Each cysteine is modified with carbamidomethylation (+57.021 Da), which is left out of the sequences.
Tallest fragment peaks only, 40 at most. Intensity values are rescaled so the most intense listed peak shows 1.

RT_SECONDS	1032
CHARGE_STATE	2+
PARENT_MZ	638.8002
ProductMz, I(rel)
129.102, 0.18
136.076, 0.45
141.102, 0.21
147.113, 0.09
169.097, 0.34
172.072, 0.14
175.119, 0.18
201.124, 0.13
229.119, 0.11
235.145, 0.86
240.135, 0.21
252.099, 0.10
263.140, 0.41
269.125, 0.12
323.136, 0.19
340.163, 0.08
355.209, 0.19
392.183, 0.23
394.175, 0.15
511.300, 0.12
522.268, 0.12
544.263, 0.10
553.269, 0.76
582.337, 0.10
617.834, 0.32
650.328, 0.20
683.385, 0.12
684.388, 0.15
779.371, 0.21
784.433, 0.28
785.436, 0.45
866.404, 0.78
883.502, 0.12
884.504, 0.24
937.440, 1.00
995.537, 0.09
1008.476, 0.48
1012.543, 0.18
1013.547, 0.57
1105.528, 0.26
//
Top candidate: GNPAASEQFAER
ID confidence: 0.99
PTMs: none | Theoretical neutral mass: 1275.5844 Da | Precursor mass error: +1.1 ppm | Cleavages seen: 8 of 11 | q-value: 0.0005 | Measured neutral mass: 1275.586 Da | Peptide ends: one end was not made by the enzyme
Matched peaks:
ion	m/z
y_8	937.440
y_7	866.404
y_10^2	553.269
y_9	1008.476
internal PA	169.097
y_10	1105.528
internal PAA	240.135
internal PA-28	141.102
y_6	779.371
y_5	650.328
b_4-17	323.136
y_1	175.119
b_5-17	394.175
b_2	172.072
y_4	522.268
b_3	269.125
b_3-17	252.099
y_10-18^2	544.263
b_4	340.163

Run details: The sample analysed here came from Arabidopsis thaliana. Proteins were cut into peptides with trypsin. Peptides were fragmented with HCD and the spectra were recorded on Orbitrap Fusion Lumos.